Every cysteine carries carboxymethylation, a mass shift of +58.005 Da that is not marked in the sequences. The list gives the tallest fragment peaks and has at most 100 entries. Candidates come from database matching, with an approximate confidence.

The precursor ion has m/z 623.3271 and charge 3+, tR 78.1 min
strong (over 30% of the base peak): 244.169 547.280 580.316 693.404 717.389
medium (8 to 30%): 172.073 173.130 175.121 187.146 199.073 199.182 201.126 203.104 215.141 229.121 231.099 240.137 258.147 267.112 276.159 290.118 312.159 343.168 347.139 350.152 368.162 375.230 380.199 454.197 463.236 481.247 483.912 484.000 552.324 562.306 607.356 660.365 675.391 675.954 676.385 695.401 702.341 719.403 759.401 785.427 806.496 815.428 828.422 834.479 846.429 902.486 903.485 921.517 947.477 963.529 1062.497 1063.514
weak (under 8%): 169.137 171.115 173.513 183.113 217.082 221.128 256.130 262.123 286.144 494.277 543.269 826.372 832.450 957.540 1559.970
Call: EHTLVLLDTEGLGDVEK, confident, 99%
Elemental formula: C81H134N20O30
Calculated monoisotopic mass: 1866.9575 Da
Share of listed intensity explained: 56%
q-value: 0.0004
Order taken from the database: E1-H2, G13-D14, E16-K17
Ions assigned: {"171.115": "GL internal", "187.146": "TL-CO internal", "201.126": "LD-CO internal", "203.104": "TE-CO internal", "215.141": "TL internal", "229.121": "LD internal", "231.099": "TE internal", "258.147": "y2-H2O", "267.112": "b2", "276.159": "y2", "286.144": "LGD internal", "343.168": "GLGD internal", "350.152": "b3-H2O", "368.162": "b3", "375.230": "y3", "463.236": "b4-H2O", "481.247": "b4", "547.280": "y5", "552.324": "a5", "562.306": "b5-H2O", "580.316": "b5", "660.365": "y6", "675.391": "b6-H2O", "693.404": "b6", "717.389": "y7", "806.496": "b7", "828.422": "y8-H2O", "846.429": "y8", "921.517": "b8", "947.477": "y9"}

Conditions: The biological material was derived from Sus scrofa. Experimental condition: material: small intestinal submucosa; treatment: decellularized (commercial). Digestion enzyme: trypsin. Measured on Orbitrap Fusion.